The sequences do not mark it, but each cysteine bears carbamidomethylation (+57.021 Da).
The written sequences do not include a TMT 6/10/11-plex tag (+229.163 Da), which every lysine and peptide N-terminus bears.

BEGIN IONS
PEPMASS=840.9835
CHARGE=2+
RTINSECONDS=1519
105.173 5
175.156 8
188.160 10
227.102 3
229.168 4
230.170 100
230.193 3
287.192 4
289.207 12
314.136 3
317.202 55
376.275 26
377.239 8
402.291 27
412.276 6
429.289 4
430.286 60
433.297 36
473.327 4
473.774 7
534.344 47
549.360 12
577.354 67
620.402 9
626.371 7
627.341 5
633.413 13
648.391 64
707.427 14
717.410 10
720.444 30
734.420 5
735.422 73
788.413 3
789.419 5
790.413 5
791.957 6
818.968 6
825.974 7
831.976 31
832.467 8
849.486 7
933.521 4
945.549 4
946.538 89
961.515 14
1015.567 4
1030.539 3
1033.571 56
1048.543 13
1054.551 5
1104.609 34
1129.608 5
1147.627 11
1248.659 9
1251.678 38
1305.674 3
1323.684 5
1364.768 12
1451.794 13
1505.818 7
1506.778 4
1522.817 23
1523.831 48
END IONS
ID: SIFASPESVTGK 99%
Chemical formula: C70[13C]8H127N15[15N]2O23 | Mass error: +1.5 ppm | Explained intensity: 81% | Bonds covered: 11 of 11 | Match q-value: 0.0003 | Organism: Gallus gallus | Observed mass: 1679.952 Da
Explained peaks:
  227.102 int. PE
  230.170 tag ion
  289.207 a1
  314.136 int. SPE
  317.202 b1
  376.275 y1
  402.291 a2
  412.276 b2-H2O
  430.286 b2
  433.297 y2
  473.774 y7²⁺
  534.344 y3
  549.360 a3
  577.354 b3
  633.413 y4
  648.391 b4
  707.427 a5
  717.410 b5-H2O
  720.444 y5
  735.422 b5
  831.976 parent-H2O²⁺
  849.486 y6
  933.521 a7
  946.538 y7
  961.515 b7
  1015.567 y8-H2O
  1030.539 b8-H2O
  1033.571 y8
  1048.543 b8
  1104.609 y9
  1129.608 b9-H2O
  1147.627 b9
  1248.659 b10
  1251.678 y10
  1364.768 y11

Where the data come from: Organism: Gallus gallus. Recorded for this sample: strain: specific-pathogen-free chicken; material: bursa of Fabricius; fraction: 8. enzyme=trypsin. Instrument: Q Exactive Plus; fragmentation: HCD.